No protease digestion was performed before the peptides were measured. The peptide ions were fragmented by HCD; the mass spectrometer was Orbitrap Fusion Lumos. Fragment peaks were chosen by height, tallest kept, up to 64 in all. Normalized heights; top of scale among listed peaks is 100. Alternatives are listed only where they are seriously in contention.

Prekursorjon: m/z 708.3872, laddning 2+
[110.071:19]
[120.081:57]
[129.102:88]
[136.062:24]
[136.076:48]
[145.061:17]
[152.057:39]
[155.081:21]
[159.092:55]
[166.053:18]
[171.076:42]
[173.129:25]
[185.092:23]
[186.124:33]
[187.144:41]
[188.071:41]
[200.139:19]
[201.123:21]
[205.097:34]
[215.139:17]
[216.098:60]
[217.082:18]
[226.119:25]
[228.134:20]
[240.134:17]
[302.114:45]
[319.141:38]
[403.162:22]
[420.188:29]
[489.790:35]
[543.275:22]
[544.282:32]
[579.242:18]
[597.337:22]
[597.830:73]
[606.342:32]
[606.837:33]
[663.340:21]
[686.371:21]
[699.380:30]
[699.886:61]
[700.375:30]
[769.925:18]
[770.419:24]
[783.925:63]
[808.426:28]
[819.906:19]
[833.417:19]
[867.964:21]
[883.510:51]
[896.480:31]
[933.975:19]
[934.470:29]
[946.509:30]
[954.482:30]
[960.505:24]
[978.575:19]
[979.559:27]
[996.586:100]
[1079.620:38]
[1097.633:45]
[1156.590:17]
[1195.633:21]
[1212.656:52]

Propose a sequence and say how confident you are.
QVKREELITNW [99%]

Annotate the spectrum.
W immonium	159.09
a2	200.14
y1	205.10
b2	228.13
y2-17	302.11
y2	319.14
y3-17	403.16
y3	420.19
b8-18^2	489.79
b10-18^2	597.34
b10-17^2	597.83
b10^2	606.34
precursor-18^2	699.38
b6	770.42
b7	883.51
b8-18	978.58
b8-17	979.56
b8	996.59
b9-18	1079.62
b9	1097.63